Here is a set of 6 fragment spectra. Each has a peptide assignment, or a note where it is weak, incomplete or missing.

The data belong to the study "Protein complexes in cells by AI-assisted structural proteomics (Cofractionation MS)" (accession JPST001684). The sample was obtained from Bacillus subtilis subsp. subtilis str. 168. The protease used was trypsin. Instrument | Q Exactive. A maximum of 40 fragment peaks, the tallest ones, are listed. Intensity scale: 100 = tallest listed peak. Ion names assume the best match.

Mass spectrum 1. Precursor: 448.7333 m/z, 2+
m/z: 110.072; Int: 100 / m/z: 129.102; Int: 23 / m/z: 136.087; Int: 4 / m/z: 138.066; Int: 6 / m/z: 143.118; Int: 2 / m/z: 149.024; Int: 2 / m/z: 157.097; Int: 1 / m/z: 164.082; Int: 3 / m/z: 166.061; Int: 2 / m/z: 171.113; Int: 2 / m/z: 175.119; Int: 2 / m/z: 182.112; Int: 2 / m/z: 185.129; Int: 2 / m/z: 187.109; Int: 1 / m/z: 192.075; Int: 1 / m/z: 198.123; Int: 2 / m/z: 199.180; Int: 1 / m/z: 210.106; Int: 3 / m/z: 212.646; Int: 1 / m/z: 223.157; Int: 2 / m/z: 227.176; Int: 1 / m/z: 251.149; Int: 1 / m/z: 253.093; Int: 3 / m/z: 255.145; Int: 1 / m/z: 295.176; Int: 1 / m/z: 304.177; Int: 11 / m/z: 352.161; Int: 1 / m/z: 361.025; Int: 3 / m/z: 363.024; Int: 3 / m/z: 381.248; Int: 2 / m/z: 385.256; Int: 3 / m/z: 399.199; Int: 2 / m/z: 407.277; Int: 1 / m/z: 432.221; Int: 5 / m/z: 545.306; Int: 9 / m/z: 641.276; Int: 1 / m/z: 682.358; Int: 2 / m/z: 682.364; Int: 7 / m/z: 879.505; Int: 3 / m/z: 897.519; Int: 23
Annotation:
- y1, 175.119
- y3, 432.221
- y4, 545.306
- y5, 682.364
- y6++, 399.199
- b3, 352.161
- a2, 187.109
- HL-CO internal, 223.157
- HL internal, 251.149
- DH internal, 253.093
- immonium H, 110.072
Best match: VDHLNE[Methyl]R
Posterior probability: 75%
Other candidates: another sequence or form 25%

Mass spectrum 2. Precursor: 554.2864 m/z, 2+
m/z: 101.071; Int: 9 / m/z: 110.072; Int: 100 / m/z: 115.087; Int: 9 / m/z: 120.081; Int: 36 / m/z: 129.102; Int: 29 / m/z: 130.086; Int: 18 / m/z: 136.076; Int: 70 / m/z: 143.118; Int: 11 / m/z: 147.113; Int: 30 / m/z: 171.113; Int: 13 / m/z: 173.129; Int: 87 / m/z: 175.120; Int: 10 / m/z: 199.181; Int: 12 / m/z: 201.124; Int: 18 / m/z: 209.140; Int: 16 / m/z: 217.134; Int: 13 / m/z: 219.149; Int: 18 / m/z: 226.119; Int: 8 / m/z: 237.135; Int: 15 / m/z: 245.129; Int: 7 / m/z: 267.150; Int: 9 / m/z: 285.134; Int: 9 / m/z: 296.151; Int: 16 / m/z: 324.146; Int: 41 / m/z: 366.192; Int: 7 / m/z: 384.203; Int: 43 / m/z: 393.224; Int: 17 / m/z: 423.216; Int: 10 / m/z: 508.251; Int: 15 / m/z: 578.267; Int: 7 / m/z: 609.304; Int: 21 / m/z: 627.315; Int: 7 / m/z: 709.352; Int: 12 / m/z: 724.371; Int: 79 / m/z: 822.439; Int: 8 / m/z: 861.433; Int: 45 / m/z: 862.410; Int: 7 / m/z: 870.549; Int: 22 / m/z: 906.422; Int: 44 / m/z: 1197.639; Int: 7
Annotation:
- y1, 147.113
- y5, 627.315
- y6, 724.371
- y7, 861.433
- b3, 384.203
- y1-H2O, 129.102
- y1-NH3, 130.086
- y5-H2O, 609.304
- b3-H2O, 366.192
- a2, 219.149
- FH internal, 285.134
- PYSMV internal, 578.267
- immonium H, 110.072
- immonium F, 120.081
- immonium Y, 136.076
Best match: VFHPYSMVK
Posterior probability: 99%
Modifications: none
Theoretical neutral mass: 1106.5583 Da
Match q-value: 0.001
From protein: Peptide chain release factor 2 (prfB, P28367)
Order not fixed by the main ion series: V1-F2, Y5-V8

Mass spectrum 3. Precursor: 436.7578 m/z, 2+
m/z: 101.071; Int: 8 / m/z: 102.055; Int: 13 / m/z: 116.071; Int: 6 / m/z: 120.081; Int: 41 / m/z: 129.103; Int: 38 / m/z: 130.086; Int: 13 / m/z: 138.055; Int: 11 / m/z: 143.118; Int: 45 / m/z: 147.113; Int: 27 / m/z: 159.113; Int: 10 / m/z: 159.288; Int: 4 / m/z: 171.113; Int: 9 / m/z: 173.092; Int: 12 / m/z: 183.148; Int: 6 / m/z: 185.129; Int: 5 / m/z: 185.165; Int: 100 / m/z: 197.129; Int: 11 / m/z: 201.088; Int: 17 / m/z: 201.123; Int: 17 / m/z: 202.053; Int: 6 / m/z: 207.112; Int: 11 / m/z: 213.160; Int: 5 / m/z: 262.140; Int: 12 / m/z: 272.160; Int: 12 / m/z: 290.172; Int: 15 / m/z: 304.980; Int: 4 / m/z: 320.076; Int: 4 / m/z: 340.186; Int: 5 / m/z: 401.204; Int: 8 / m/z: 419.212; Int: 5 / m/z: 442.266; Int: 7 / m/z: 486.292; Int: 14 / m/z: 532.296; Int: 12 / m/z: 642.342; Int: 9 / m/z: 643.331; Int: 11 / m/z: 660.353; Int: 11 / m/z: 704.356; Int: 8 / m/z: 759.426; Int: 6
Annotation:
- y1, 147.113
- y2, 290.172
- y3, 419.212
- y4, 532.296
- y5, 660.353
- y6, 759.426
- b2, 213.160
- y1-H2O, 129.103
- y1-NH3, 130.086
- y2-H2O, 272.160
- y3-H2O, 401.204
- y5-H2O, 642.342
- y5-NH3, 643.331
- a2, 185.165
- immonium Q, 101.071
- immonium E, 102.055
Best match: LVQLEE[Methyl]K
Posterior probability: 90%
Modifications: methylation on E6
Theoretical neutral mass: 871.5015 Da
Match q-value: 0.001
From protein: Surfactin synthase subunit 2 (srfAB, Q04747)
Order not fixed by the main ion series: none

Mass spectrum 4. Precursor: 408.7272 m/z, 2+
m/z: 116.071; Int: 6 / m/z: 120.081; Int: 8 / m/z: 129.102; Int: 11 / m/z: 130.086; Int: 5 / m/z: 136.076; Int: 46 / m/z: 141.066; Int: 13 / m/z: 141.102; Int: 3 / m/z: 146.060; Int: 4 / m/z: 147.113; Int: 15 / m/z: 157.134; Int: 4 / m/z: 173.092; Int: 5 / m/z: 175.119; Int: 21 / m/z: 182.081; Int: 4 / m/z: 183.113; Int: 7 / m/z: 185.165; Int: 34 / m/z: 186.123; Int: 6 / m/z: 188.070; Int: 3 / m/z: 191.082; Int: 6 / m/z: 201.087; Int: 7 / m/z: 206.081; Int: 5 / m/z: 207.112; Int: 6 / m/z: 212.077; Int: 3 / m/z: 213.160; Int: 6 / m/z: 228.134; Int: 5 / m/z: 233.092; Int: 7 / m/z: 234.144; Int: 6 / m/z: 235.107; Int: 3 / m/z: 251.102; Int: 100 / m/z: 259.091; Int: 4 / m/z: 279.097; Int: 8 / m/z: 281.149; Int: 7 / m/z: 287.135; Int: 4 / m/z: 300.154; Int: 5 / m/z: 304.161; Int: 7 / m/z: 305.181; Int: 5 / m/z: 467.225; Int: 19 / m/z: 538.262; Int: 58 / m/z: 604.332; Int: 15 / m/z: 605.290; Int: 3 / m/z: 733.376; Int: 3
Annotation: no ion series assigned
Best match: no peptide assigned

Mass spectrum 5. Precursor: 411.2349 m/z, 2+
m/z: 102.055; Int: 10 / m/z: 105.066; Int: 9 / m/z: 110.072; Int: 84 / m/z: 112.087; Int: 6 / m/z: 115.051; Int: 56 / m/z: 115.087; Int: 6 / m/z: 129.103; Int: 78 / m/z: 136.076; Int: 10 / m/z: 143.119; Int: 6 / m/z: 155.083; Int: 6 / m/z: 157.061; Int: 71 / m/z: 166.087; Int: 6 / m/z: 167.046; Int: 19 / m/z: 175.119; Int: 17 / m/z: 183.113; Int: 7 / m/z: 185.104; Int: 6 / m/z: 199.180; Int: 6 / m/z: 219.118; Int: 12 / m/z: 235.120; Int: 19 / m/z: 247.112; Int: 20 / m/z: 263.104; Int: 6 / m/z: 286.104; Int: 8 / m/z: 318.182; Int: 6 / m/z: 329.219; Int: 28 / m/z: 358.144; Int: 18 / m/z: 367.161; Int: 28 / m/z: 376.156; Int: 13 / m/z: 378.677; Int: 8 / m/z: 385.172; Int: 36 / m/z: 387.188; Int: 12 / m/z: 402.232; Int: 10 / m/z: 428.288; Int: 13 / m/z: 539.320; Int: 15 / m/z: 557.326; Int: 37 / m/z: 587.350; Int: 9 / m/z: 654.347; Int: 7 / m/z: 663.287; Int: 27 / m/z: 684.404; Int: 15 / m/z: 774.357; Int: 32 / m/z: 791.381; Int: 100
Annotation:
- y1, 175.119
- y2, 318.182
- y5, 587.350
- y6, 684.404
- b2, 235.120
- parent-H2O++, 402.232
- immonium H, 110.072
- immonium R-NH3, 112.087
Best match: HPGIVE[Methyl]R
Posterior probability: 60%
Other candidates: another sequence or form 40%

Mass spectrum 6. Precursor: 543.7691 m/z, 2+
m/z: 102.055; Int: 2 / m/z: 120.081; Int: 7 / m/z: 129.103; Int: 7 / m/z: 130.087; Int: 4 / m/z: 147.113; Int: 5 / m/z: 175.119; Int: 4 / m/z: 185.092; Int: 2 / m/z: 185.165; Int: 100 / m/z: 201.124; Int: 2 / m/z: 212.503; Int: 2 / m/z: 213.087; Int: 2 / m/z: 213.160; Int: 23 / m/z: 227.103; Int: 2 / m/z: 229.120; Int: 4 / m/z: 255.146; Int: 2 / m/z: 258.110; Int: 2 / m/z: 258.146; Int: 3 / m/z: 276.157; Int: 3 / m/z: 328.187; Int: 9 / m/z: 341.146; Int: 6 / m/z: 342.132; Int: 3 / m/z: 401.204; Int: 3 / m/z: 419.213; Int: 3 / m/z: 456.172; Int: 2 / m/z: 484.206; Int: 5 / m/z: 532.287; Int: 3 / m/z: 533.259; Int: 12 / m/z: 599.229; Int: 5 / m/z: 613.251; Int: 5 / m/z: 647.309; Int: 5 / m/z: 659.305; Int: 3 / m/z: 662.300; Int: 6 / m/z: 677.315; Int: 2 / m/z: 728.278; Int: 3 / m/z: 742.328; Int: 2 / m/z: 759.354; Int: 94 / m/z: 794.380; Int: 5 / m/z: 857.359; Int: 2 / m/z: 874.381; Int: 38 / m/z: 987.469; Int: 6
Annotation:
- y1, 147.113
- y2, 276.157
- y3, 419.213
- y4, 533.259
- y5, 662.300
- y6, 759.354
- y7, 874.381
- y8, 987.469
- b2, 213.160
- b3, 328.187
- y1-H2O, 129.103
- y1-NH3, 130.087
- y2-H2O, 258.146
- y3-H2O, 401.204
- y6-NH3, 742.328
- y7-NH3, 857.359
- a2, 185.165
- DP-CO internal, 185.092
- ID-CO internal, 201.124
- DP internal, 213.087
- PE internal, 227.103
- ID internal, 229.120
- NE[Methyl] internal, 258.110
- PEN internal, 341.146
- DPE internal, 342.132
- DPEN internal, 456.172
- PENE[Methyl] internal, 484.206
- PENE[Methyl]E internal, 613.251
- immonium E, 102.055
Best match: VIDPENE[Methyl]EK
Posterior probability: 90%
Modifications: methylation on E7
Theoretical neutral mass: 1085.5241 Da
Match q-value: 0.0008
From protein: Arginine--tRNA ligase (argS, P46906)
Order not fixed by the main ion series: none